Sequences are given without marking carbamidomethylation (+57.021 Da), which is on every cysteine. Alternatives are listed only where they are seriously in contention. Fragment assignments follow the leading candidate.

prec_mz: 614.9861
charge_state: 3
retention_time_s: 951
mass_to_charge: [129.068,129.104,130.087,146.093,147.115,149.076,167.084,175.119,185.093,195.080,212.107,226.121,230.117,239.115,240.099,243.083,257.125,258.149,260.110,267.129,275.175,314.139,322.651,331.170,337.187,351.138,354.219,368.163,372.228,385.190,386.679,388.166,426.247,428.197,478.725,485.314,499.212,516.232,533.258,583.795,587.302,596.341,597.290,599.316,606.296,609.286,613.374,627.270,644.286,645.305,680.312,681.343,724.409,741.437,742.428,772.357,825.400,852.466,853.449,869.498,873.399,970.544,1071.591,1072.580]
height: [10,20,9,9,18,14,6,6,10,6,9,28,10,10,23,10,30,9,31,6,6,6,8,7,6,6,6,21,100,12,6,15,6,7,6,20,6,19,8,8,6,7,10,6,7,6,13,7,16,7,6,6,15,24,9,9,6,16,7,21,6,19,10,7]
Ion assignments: 147.12: y1 +K, 275.18: y2 +Q, 372.23: y3 +P, 485.31: y4 +L, 613.37: y5 +Q, 741.44: y6 +Q, 869.50: y7 +Q, 970.54: y8 +T, 1071.59: y9 +T, 260.11: b2 +MQ, 388.17: b3 +Q, 516.23: b4 +Q, 644.29: b5 +Q, 772.36: b6 +Q, 873.40: b7 +T, 129.10: y1-18, 130.09: y1-17, 258.15: y2-17, 354.22: y3-18, 724.41: y6-17, 852.47: y7-17, 243.08: b2-17, 627.27: b5-17, 212.11: int(QT-18), 226.12: int(PQ), 230.12: int(QT), 385.19: int(QQQ)
Leading candidate: MQQQQQTTQQQLPQK (99%)
Modified residues: none; Theoretical neutral mass: 1841.9054 Da; Precursor mass error: +16.8 ppm; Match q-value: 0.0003; Protein: Splicing factor 3A subunit 1 (SF3A1, Q15459); Neutral mass: 1841.936 Da; Termini: one end was not made by the enzyme

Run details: Biological source: Homo sapiens. Sample details: strain: HK-2; material: cells; treatment: sodium oxalate. The protease used was trypsin. Setup: Q Exactive, HCD.